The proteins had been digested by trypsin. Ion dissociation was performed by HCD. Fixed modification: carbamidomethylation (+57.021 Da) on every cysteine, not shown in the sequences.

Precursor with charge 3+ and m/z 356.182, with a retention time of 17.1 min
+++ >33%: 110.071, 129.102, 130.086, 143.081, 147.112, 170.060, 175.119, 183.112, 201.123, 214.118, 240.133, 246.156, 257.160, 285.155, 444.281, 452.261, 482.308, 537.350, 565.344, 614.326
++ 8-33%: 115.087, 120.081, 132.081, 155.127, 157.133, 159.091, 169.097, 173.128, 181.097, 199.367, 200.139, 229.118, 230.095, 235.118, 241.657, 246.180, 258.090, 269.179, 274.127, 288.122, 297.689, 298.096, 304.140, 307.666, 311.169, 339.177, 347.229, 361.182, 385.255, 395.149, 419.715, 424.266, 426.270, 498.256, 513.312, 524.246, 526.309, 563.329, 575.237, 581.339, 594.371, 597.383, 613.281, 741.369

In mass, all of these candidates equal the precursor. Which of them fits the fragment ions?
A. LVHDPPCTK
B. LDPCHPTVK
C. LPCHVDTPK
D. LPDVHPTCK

Final answer: B, LDPCHPTVK. Matched b and y ions stand at 1 for A, 8 for B, 1 for C and 2 for D.

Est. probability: 99%
Identified fragments: y1 (147.112); y2 (246.180); y3 (347.229); y4 (444.281); y5 (581.339); y6 (741.369); y7(2+) (419.715); b2 (229.118); y1-H2O (129.102); y1-NH3 (130.086); y4-H2O (426.270); y5-H2O (563.329); a2 (201.123); int PCH (395.149); imm. H (110.071)